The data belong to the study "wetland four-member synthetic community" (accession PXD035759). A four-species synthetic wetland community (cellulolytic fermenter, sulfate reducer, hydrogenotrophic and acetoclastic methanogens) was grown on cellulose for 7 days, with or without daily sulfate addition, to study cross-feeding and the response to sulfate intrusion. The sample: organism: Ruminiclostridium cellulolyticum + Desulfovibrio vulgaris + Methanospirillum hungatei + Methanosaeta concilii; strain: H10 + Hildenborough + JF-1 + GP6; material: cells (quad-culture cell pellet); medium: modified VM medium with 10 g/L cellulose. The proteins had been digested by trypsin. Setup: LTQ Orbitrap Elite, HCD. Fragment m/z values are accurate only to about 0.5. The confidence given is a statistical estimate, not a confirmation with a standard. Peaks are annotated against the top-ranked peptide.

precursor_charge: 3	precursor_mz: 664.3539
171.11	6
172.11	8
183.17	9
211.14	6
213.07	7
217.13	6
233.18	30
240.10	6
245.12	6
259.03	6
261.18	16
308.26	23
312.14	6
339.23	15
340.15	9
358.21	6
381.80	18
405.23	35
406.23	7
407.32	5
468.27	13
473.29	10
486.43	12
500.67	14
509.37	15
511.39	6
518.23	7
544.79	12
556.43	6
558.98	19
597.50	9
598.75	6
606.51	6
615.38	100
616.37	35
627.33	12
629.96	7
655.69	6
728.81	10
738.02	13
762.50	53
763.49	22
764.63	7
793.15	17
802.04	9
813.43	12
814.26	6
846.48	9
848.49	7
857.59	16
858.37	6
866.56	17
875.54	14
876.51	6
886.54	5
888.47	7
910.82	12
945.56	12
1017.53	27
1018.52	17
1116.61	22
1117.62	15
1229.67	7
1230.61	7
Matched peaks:
405.23 → y3+
518.23 → y4+
615.38 → y5+
308.26 → y5++
762.50 → y6+
381.80 → y6++
875.54 → y7+
910.82 → y15++
172.11 → b2+
511.39 → b5+
888.47 → b8+
1017.53 → b9+
509.37 → b9++
1116.61 → b10+
558.98 → b10++
1229.67 → b11+
259.03 → y2-H2O+
606.51 → b11-H2O++
406.23 → y3+ M+1
616.37 → y5+ M+1
763.49 → y6+ M+1
876.51 → y7+ M+1
1018.52 → b9+ M+1
1117.62 → b10+ M+1
1230.61 → b11+ M+1
Putative IDs:
  GNPNKYITEVLFPIKEE (prob. 99%)
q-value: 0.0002